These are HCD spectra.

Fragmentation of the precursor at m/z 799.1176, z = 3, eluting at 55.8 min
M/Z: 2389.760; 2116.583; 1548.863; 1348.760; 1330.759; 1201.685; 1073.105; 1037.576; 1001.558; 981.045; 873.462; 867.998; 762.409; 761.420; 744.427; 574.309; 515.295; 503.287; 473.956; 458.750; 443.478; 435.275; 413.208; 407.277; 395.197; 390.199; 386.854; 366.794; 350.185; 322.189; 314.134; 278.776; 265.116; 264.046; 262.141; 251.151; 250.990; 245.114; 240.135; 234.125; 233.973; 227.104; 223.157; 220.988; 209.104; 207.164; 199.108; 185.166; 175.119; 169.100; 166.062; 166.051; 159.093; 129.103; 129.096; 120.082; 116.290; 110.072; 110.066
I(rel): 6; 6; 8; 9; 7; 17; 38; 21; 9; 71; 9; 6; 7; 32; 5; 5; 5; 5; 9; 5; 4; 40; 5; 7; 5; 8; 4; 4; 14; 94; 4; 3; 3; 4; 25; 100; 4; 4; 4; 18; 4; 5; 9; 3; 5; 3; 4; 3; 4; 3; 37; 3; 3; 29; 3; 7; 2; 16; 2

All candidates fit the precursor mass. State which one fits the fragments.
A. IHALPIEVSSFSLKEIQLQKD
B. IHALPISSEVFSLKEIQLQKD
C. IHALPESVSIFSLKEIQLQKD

Choose C, IHALPESVSIFSLKEIQLQKD. How many b and y ions does each candidate match? 14 for A, 14 for B and 16 for C.

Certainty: secure
Matched peaks:
ion	m/z
b(2)	251.151
b(3)	322.189
y(17)++	981.045
b(4)	435.275
y(19)++	1073.105
y(20)+++	761.420
y(2)	262.141
y(18)++	1037.576
y(10)	1201.685
imm. H	110.072
y(11)	1348.760
a(2)	223.157
y(7)	873.462
y(8)	1001.558
y(13)	1548.863
y(3)	390.199
a(4)	407.277
y(11)-H2O	1330.759
imm. F	120.082
y(15)++	867.998
b(9)-H2O++	458.750
y(6)	744.427
y(4)	503.287
b(10)-H2O++	515.295
int. PE	227.104
int. HA	209.104
int. PESV	413.208
int. PE-CO	199.108
int. PES	314.134
y(2)-NH3	245.114